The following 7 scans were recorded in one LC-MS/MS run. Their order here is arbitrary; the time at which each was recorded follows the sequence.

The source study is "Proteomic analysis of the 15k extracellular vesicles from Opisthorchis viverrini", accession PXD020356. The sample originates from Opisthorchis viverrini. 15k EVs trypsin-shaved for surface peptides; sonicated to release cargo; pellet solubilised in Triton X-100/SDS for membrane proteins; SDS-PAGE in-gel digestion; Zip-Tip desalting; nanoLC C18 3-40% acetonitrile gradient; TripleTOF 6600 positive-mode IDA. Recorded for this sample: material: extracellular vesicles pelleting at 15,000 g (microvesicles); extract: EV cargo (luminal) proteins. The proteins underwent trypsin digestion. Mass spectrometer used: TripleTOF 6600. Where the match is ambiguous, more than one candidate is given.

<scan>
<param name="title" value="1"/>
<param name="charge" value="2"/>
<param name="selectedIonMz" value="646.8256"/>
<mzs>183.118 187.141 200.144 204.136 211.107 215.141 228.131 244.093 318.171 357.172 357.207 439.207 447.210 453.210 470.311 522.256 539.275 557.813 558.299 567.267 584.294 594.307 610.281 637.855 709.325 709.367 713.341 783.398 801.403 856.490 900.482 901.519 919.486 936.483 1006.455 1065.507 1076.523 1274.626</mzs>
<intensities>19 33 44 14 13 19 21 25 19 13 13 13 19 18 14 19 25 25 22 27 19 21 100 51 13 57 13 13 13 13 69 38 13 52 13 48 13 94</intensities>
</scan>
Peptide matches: {"QVENIVYENGK": "secure, 99%"}
Ions assigned: 204.136 is y2; 211.107 is b2-NH3; 228.131 is b2; 318.171 is y3; 357.172 is b3; 447.210 is y4; 453.210 is b4-H2O; 567.267 is b5-NH3; 584.294 is b5; 610.281 is y5; 936.483 is y8; 1065.507 is y9
Recorded at 18.2 min

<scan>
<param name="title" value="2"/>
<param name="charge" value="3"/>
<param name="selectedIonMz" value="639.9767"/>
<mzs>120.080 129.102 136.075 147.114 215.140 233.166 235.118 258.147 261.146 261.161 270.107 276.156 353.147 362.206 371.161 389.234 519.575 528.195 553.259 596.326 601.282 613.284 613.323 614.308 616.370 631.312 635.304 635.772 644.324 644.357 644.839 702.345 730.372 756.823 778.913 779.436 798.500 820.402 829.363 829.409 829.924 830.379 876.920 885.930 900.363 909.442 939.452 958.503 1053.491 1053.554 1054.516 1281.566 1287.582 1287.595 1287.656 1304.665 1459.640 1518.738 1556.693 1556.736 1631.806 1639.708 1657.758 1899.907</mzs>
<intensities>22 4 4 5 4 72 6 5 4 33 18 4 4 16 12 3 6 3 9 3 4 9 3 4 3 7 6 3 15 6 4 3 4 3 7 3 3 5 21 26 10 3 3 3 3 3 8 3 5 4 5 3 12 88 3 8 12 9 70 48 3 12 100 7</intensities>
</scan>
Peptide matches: {"FITPGDPHNC(+57.02)YNLLEK": "secure, 99%"}
Ions assigned: 120.080 is imm(F); 129.102 is y1-H2O; 136.075 is imm(Y); 147.114 is y1; 215.140 is internal IT; 233.166 is a2; 235.118 is internal PH; 258.147 is y2-H2O; 261.161 is b2; 270.107 is internal PGD; 276.156 is y2; 362.206 is b3; 389.234 is y3; 519.575 is y13 3+; 553.259 is y14 3+; 616.370 is y5; 631.312 is b6; 635.304 is y10-H2O 2+; 644.324 is y10 2+; 756.823 is b13-NH3 2+; 779.436 is y6; 876.920 is y15-H2O 2+; 885.930 is y15 2+; 939.452 is y7; 1053.491 is y8; 1287.595 is y10; 1459.640 is y12; 1556.736 is y13; 1657.758 is y14
Recorded at 25.9 min

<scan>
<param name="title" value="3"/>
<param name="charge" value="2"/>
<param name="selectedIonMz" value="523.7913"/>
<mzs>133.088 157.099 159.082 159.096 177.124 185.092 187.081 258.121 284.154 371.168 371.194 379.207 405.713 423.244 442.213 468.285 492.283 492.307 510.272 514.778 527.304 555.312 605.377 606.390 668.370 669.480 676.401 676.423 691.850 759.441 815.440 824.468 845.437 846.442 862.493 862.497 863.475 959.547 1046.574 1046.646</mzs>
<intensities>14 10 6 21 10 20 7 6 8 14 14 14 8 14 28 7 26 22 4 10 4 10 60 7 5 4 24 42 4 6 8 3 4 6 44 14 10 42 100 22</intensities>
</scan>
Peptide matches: {"SPWALLFGR": "secure, 99%"}
Ions assigned: 157.099 is a2; 185.092 is b2; 258.121 is internal WA; 371.168 is b3; 379.207 is y3; 423.244 is y7-NH3 2+; 442.213 is b4; 514.778 is precursor-H2O 2+; 605.377 is y5; 668.370 is b6; 676.423 is y6; 815.440 is b7; 862.493 is y7; 959.547 is y8; 1046.574 is precursor
Recorded at 36.8 min

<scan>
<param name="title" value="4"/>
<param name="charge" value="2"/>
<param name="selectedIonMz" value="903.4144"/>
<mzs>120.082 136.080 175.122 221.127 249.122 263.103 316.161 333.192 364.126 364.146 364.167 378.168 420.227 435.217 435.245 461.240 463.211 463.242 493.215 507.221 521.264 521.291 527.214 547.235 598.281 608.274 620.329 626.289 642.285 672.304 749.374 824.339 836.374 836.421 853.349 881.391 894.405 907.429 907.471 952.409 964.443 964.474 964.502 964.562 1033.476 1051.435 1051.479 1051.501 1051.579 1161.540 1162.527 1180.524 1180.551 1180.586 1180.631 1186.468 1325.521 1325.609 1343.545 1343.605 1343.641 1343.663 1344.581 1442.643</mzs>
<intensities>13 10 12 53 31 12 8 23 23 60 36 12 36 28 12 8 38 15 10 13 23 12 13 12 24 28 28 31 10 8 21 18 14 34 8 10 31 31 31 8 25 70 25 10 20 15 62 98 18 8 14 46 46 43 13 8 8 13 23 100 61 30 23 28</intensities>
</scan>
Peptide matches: {"TFDVYESGASEVTSSAR": "secure, 99%"}
Ions assigned: 120.082 is imm(F); 175.122 is y1; 221.127 is a2; 249.122 is b2; 263.103 is internal FD; 316.161 is y3-NH3; 333.192 is y3; 364.146 is b3; 378.168 is internal DVY; 420.227 is y4; 463.211 is b4; 521.264 is y5; 608.274 is b5-H2O; 620.329 is y6; 626.289 is b5; 672.304 is y13 2+; 749.374 is y7; 824.339 is b7-H2O; 836.421 is y8; 894.405 is precursor-H2O 2+; 952.409 is b9-H2O; 964.474 is y10; 1033.476 is y11-H2O; 1051.501 is y11; 1162.527 is y12-H2O; 1180.551 is y12; 1186.468 is b11; 1325.609 is y13-H2O; 1343.605 is y13
Recorded at 23.8 min

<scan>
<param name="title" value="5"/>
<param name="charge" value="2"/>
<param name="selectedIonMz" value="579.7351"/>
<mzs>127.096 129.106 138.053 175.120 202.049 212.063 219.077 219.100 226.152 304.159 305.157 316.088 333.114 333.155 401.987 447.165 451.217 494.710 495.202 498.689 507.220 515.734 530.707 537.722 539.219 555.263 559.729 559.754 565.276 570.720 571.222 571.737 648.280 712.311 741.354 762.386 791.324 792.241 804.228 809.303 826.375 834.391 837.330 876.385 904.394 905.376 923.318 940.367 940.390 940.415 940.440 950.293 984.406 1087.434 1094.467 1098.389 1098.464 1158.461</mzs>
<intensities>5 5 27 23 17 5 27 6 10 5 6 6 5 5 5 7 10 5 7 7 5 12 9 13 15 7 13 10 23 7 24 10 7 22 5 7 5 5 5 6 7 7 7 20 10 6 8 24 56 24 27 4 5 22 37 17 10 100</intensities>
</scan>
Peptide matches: {"AM(+15.99)NNM(+15.99)NFER": "secure, 99%"}
Ions assigned: 175.120 is y1; 219.077 is b2; 304.159 is y2; 447.165 is b4; 565.276 is y4; 571.222 is precursor-NH3 2+; 712.311 is y5; 940.390 is y7; 1087.434 is y8; 1158.461 is precursor
Recorded at 11.7 min

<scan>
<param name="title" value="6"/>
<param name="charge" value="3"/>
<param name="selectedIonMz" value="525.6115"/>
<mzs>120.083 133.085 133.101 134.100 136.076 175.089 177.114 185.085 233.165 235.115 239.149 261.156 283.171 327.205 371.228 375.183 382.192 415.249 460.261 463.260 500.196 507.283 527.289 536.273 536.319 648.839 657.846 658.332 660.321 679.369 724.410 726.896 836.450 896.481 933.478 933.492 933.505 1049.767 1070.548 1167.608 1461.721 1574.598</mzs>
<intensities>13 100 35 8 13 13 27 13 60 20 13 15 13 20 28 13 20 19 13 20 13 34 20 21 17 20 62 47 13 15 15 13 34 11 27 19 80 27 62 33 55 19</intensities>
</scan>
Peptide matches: {"LFFPHPSAFAVWR": "secure, 99%"}
Ions assigned: 120.083 is imm(F); 233.165 is a2; 261.156 is b2; 460.261 is y3; 648.839 is y11-H2O 2+; 657.846 is y11 2+; 836.450 is y7; 933.492 is y8; 1070.548 is y9; 1167.608 is y10; 1461.721 is y12
Recorded at 33.8 min

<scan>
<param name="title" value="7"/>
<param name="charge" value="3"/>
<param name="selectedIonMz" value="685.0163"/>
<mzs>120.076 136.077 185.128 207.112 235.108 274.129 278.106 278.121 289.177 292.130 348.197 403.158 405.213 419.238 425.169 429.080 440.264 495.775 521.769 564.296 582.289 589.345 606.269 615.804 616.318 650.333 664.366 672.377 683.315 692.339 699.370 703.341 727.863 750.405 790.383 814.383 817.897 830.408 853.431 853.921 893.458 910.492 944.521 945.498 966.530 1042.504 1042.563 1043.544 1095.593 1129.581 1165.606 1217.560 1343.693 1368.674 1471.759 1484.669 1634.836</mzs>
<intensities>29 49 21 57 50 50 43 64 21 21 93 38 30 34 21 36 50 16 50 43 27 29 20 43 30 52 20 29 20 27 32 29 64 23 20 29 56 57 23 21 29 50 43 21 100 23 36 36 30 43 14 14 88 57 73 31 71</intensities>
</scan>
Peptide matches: {"SFIAYQLTSPFVSSHVNR": "secure, 99%"}
Ions assigned: 136.077 is imm(Y); 207.112 is a2; 235.108 is b2; 348.197 is b3; 405.213 is internal YQL; 521.769 is y9 2+; 582.289 is b5; 615.804 is y11 2+; 692.339 is b6-H2O; 727.863 is y13-NH3 2+; 853.431 is y15 2+; 945.498 is y8; 1042.563 is y9; 1129.581 is y10; 1343.693 is y12; 1471.759 is y13; 1634.836 is y14
Recorded at 31.2 min